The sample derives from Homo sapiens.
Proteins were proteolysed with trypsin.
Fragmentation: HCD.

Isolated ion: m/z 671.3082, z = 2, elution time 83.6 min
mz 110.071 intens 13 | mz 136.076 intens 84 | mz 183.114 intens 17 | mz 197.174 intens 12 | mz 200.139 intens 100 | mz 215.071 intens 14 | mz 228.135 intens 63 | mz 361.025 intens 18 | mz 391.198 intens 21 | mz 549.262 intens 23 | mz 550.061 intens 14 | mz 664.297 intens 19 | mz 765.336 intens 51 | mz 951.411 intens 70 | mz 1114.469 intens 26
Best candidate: NLYWTDTGTDR
ID confidence: firm
Theoretical neutral mass: 1340.5997 Da; Precursor error: +1.6 ppm; Matched intensity: 84%; Observed mass: 1340.602 Da; Order not fixed by the main ion series: N1-L2, T7-G8, T9-R11
Peak assignments: y5+ at 549.262, y6+ at 664.297, y7+ at 765.336, y9+ at 1114.469, b2+ at 228.135, b3+ at 391.198, b8+ at 951.411, a2+ at 200.139, immonium Y at 136.076